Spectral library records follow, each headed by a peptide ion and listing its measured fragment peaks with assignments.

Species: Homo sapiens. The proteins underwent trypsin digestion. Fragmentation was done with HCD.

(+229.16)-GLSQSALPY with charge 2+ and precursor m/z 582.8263
100.07; 3 / 101.07; 4 immonium Q / 106.14; 4 / 120.08; 3 / 120.76; 3 / 136.08; 6 immonium Y / 138.63; 3 / 153.07; 3 /
160.78; 4 / 172.06; 3 / 181.06; 4 / 182.08; 7 y_1+ / 188.69; 3 / 198.09; 5 / 211.14; 3 internal-LP / 230.17; 24 intact tag /
233.13; 6 / 248.18; 51 / 259.20; 6 a_1+ / 279.13; 100 y_2+ / 287.19; 21 b_1+ / 372.28; 21 a_2+ / 400.28; 34 b_2+ / 459.31; 12 a_3+ /
469.30; 10 b_3-H2O+ / 487.31; 35 b_3+ / 504.33; 14 / 523.33; 3 / 587.37; 18 a_4+ / 597.36; 5 b_4-H2O+ / 615.37; 60 b_4+ / 658.41; 5 /
672.39; 3 / 674.40; 35 a_5+ / 684.39; 33 b_5-H2O+ / 702.40; 69 b_5+ / 745.44; 23 a_6+ / 755.42; 5 b_6-H2O+ / 773.44; 22 b_6+ / 858.53; 4
Chance of being right: 99%

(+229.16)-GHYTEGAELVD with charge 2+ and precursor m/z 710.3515
110.07; 4 immonium H / 136.08; 11 immonium Y / 175.12; 4 / 185.16; 8 / 201.09; 4 internal-AE / 230.17; 9 intact tag / 233.11; 7 y_2+ / 248.18; 6 /
258.11; 4 internal-EGA / 287.19; 4 b_1+ / 288.12; 6 internal-TEG / 294.16; 8 / 321.68; 6 / 322.67; 3 / 335.68; 17 / 344.68; 21 /
386.20; 5 / 396.26; 6 a_2+ / 400.20; 8 b_5-H2O++ / 409.21; 14 b_5++ / 415.70; 12 / 424.25; 28 b_2+ / 428.71; 23 b_6-H2O++ / 437.72; 100 b_6++ /
459.24; 11 / 464.23; 5 b_7-H2O++ / 473.24; 32 b_7++ / 523.76; 3 / 528.75; 5 b_8-H2O++ / 537.76; 16 b_8++ / 559.32; 9 a_3+ / 579.32; 4 /
587.31; 20 b_3+ / 688.36; 11 b_4+ / 817.40; 10 b_5+ / 874.43; 14 b_6+ / 917.47; 8 a_7+ / 945.46; 18 b_7+ / 1046.51; 8 a_8+ / 1074.51; 23 b_8+
Chance of being right: 99%

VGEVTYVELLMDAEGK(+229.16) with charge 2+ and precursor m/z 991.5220
136.08; 36 immonium Y / 157.10; 38 b_2+ / 183.11; 20 internal-VT-H2O / 187.07; 34 internal-GE / 201.12; 27 internal-VT / 229.12; 23 internal-EV / 230.17; 69 intact tag / 235.14; 20 internal-YV-CO /
237.12; 22 internal-TY-CO / 258.14; 18 a_3+ / 263.14; 22 internal-YV / 265.12; 37 internal-TY / 286.14; 100 b_3+ / 342.20; 12 internal-VEL / 346.18; 23 internal-VTY-H2O / 364.19; 24 internal-VTY /
369.18; 33 / 376.28; 37 y_1+ / 387.19; 17 internal-GEVT / 404.18; 12 / 433.30; 99 y_2+ / 468.25; 15 b_5-H2O+ / 493.23; 14 internal-EVTY / 532.24; 24 /
562.34; 40 y_3+ / 597.33; 12 / 631.31; 14 b_6-H2O+ / 633.38; 90 y_4+ / 649.32; 15 b_6+ / 748.40; 68 y_5+ / 823.42; 23 / 879.44; 87 y_6+ /
1105.61; 29 y_8+ / 1106.62; 32 y_8+ M+1 / 1217.65; 12 / 1234.66; 32 / 1235.66; 46 / 1333.72; 14 y_10+ / 1334.73; 29 / 1497.79; 16
Chance of being right: 95%

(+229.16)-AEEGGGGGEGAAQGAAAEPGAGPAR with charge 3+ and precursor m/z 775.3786
110.07; 43 / 175.12; 26 y_1+ / 186.09; 15 internal-QG / 187.07; 38 internal-EG / 200.10; 28 internal-AQ / 227.91; 14 / 230.17; 32 intact tag / 244.09; 29 internal-EGG /
257.12; 15 internal-AQG / 394.70; 18 / 400.23; 13 y_4+ / 478.72; 14 / 487.23; 19 / 515.74; 15 / 516.24; 27 / 559.29; 20 b_3+ /
616.31; 16 b_4+ / 625.34; 100 y_7+ / 679.81; 23 / 730.36; 33 b_6+ / 754.38; 14 y_8+ / 767.37; 17 / 787.38; 39 b_7+ / 825.42; 32 y_9+ /
826.42; 34 y_9+ M+1 / 844.40; 30 b_8+ / 845.40; 33 b_8+ M+1 / 896.46; 34 y_10+ / 897.46; 34 y_10+ M+1 / 1024.52; 35 y_12+ / 1025.52; 39 y_12+ M+1 / 1030.47; 31 b_10+ /
1035.48; 19 / 1074.51; 14 / 1101.50; 19 b_11+ / 1102.51; 23 b_11+ M+1 / 1173.54; 18 / 1392.63; 18 / 1393.63; 19 / 1395.64; 16
Chance of being right: 90%